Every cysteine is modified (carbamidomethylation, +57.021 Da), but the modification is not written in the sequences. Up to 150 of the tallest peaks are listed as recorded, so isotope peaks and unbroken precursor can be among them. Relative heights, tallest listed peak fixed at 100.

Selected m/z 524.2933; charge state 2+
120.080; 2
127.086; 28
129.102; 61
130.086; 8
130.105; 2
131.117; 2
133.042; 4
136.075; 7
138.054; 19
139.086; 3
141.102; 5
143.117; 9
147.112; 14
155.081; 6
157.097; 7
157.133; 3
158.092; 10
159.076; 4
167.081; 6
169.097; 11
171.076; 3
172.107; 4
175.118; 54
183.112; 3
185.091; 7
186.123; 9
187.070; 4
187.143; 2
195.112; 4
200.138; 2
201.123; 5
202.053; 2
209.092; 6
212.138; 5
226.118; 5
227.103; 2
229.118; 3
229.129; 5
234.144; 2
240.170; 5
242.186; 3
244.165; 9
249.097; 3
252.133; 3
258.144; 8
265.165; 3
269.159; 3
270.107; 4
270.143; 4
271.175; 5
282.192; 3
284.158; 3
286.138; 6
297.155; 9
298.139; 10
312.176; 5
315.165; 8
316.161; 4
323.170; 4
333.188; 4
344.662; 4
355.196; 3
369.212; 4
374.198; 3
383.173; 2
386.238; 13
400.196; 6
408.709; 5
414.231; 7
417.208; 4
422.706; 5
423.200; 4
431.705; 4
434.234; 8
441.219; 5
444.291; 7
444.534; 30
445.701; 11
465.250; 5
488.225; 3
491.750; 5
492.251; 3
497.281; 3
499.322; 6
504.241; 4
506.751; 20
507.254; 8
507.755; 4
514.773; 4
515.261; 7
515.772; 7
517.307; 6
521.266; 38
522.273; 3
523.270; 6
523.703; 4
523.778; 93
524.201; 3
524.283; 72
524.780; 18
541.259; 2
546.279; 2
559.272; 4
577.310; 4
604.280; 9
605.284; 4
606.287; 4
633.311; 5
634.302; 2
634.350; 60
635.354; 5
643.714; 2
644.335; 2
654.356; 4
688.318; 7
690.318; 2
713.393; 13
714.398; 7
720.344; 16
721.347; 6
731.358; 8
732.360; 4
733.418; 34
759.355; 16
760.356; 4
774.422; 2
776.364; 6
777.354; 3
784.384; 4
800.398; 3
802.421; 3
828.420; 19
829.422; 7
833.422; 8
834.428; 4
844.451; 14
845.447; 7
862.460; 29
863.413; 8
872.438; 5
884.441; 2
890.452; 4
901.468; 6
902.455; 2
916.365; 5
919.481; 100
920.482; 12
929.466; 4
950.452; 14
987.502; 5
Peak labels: y1 +R = 175.12 | y3 +SA = 333.19 | y4 +T = 434.23 | y5 +S = 521.27 | y6 +L = 634.35 | y7 +V = 733.42 | y8 +Q[+0.9840] = 862.46 | y9 +G = 919.48 | b2 +KG = 186.12 | b3 +Q[+0.9840] = 315.17 | b4 +V = 414.23 | b8 = 802.42 | y1-NH3 = 158.09 | y2-NH3 = 229.13 | y3-NH3 = 316.16 | y4-NH3 = 417.21 | y5-NH3 = 504.24 | y5-H2O++ = 252.13 | y8-H2O = 844.45 | y9-H2O = 901.47 | y9-NH3 = 902.46 | b2-NH3 = 169.10 | b3-H2O = 297.16 | b3-NH3 = 298.14 | a4 = 386.24 | int. SA = 159.08 | int. LS-H2O = 183.11 | int. GQ[+0.9840] = 187.07 | int. LS = 201.12 | int. Q[+0.9840]V = 229.12 | int. GQ[+0.9840]V = 286.14 | y5 M+1 = 522.27 | y6 M+1 = 635.35 | y8-H2O M+1 = 845.45 | y9 M+1 = 920.48
First choice: KGQ[+0.9840]VLSTSAR
Estimated probability: 0.99
Modifications: deamidation on Q3
Calculated mass: 1046.5720 Da
Mass error: +0.0 ppm
Explained intensity: 36%
Cleavages seen: 9 of 9
Source protein: Titin (TTN, Q8WZ42)
Protein positions: 33524-33533
Precursor neutral mass: 1046.572 Da

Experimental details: Origin (species): Homo sapiens. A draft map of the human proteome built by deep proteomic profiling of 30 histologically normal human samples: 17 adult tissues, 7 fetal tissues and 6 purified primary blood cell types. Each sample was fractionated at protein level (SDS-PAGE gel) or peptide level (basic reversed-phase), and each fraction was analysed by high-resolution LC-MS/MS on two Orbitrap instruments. The sample: clinical group: histologically normal; time: adult; material: heart; extract: basic reversed-phase peptide fractionation; method: basic reversed-phase fractionation, LTQ Orbitrap Elite; fraction: 24. Proteolysis was carried out with trypsin. The spectra were recorded with HCD fragmentation.